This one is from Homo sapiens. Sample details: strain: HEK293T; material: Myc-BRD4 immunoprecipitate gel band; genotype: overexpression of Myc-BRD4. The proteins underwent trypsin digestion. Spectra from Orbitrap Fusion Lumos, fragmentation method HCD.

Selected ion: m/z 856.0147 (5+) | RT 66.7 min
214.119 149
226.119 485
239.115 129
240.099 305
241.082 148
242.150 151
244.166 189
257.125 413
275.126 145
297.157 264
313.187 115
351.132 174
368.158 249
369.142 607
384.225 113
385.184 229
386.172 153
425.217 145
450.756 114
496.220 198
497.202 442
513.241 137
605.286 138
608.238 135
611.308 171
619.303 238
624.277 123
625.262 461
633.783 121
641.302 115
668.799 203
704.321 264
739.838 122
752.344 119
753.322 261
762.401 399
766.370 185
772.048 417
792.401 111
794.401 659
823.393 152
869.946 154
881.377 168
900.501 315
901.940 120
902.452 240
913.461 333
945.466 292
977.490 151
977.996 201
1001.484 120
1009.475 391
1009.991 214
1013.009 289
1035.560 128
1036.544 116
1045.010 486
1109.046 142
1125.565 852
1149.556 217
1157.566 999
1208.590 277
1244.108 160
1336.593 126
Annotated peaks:
  214.119 internal AAA
  226.119 internal PQ
  241.082 b2
  242.150 internal AAV
  257.125 internal QQ
  297.157 internal PQA
  313.187 internal AAAV
  351.132 b3-H2O
  369.142 b3
  385.184 internal QQQ
  425.217 internal PQAQ
  450.756 y7^2+
  497.202 b4
  513.241 internal QQQQ
  608.238 b5-NH3
  625.262 b5
  753.322 b6
  762.401 y13-CH4SO^2+
  772.048 y20^3+
  794.401 y13^2+
  869.946 y15-CH4SO^2+
  881.377 b7
  900.501 y7
  901.940 y15^2+
  913.461 y16-CH4SO^2+
  945.466 y16^2+
  1013.009 y18-CH4SO^2+
  1045.010 y18^2+
  1109.046 y19^2+
  1125.565 y20-CH4SO^2+
  1157.566 y20^2+
  1336.593 b11
Candidates:
#1 (-17.03)-QEQQQQQQQQAAAVAAAATPQAQSSQPQSM(+15.99)LDQQRELAR [0.90]
Chemical formula: C173H283N59O66S
Error: +1.1 ppm
Explained intensity: 64%
Backbone bonds with an ion: 14 of 38
Protein match: Bromodomain-containing protein 4 (BRD4, O60885)
Position in protein: 1291-1329
Order taken from the database: Q1-E2, Q8-A11, A12-T19, A22-Q23, S25-Q26, P27-D32, Q33-R39